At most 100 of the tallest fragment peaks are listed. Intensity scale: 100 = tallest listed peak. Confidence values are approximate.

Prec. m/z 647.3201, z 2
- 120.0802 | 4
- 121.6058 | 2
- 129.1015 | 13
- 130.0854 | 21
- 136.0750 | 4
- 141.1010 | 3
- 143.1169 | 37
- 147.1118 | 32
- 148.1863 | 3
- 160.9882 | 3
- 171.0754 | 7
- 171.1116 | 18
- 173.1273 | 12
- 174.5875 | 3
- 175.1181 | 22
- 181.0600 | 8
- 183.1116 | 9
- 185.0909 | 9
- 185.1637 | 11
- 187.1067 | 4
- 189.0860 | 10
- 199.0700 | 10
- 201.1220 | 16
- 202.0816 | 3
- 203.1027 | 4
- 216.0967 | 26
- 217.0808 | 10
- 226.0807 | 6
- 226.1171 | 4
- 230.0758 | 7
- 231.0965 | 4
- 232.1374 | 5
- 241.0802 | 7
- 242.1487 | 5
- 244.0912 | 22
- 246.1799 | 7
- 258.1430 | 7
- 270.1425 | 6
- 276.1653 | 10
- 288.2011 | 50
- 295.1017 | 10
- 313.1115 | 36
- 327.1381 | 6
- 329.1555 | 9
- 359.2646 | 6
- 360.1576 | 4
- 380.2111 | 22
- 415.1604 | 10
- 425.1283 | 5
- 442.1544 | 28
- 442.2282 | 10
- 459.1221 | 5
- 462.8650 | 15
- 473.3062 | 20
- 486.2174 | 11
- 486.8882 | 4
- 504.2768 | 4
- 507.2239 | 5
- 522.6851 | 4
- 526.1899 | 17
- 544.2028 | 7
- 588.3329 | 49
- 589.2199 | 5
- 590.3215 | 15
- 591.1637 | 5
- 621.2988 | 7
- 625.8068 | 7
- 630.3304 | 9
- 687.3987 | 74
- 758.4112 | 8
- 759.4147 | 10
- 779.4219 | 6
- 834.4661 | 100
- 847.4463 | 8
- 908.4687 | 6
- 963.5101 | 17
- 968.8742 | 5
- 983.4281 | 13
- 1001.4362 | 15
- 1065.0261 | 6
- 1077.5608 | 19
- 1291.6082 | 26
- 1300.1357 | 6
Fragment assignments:
- 147.1118: y1
- 246.1799: y2
- 359.2646: y3
- 473.3062: y4
- 588.3329: y5
- 687.3987: y6
- 834.4661: y7
- 963.5101: y8
- 1077.5608: y9
- 217.0808: b2
- 129.1015: y1-H2O
- 130.0854: y1-NH3
- 199.0700: b2-H2O
- 313.1115: b3-H2O
- 442.1544: b4-H2O
- 589.2199: b5-H2O
- 189.0860: a2
- 202.0816: internal-SN
- 216.0967: internal-NE-CO
- 226.0807: internal-NE-H2O
- 230.0758: internal-DN
- 244.0912: internal-NE
- 442.2282: internal-VDNL
- 120.0802: immonium F
Assignment: ESNEFVDNLVK
Estimated probability: 99%
Lower-ranked matches: -
Modified residues: none; Theoretical neutral mass: 1292.6248 Da; Cleavages seen: 9 of 10; Measured neutral mass: 1292.626 Da; Stretches of unproven order: E1-S2

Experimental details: The origin of the sample is Arabidopsis thaliana. Sample details: strain: Col-0; extract: anti-YFP co-immunoprecipitate. Proteolysis was carried out with trypsin. Instrument for these spectra: Q Exactive. Fragment m/z values are singly charged equivalents where a charge could be assigned, and as recorded otherwise.